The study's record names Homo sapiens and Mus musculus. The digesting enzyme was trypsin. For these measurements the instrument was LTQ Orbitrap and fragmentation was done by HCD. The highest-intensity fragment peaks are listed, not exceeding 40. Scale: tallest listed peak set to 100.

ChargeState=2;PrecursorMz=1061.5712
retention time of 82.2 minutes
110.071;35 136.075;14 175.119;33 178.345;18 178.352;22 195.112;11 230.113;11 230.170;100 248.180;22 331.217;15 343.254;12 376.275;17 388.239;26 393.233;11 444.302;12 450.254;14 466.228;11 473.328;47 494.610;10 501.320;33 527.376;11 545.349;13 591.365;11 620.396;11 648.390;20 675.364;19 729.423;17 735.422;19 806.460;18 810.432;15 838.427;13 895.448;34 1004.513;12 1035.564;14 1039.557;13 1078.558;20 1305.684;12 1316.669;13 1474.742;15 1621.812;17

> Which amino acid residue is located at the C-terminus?
R, that is, arginine.

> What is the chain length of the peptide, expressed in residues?
It contains 17 residues.

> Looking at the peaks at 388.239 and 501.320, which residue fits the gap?
The gap equals 113.081 and corresponds to leucine or isoleucine (L/I), which has a residue mass of 113.084.

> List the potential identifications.
  (tmt)-TGLFSATQTQEVENLVR, probability 0.99

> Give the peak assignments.
y1 at 175.119; y6 at 729.423; y11 at 1316.669; y13 at 1474.742; b1 at 331.217; b2 at 388.239; b3 at 501.320; b4 at 648.390; b5 at 735.422; b6 at 806.460; b8 at 1035.564; b13 at 1621.812; a3 at 473.328; a4 at 620.396; intact tag at 230.170
Probably mixed in: (tmt)-YGPQYGHPPPPPPPPEYGPHADSPVLMVYGLDQSK(tmt) (4+, m/z 1061.54): y1 at 376.275; b2 at 450.254; y3 at 591.365; b4 at 675.364; b5 at 838.427; b6 at 895.448; y7 at 1039.557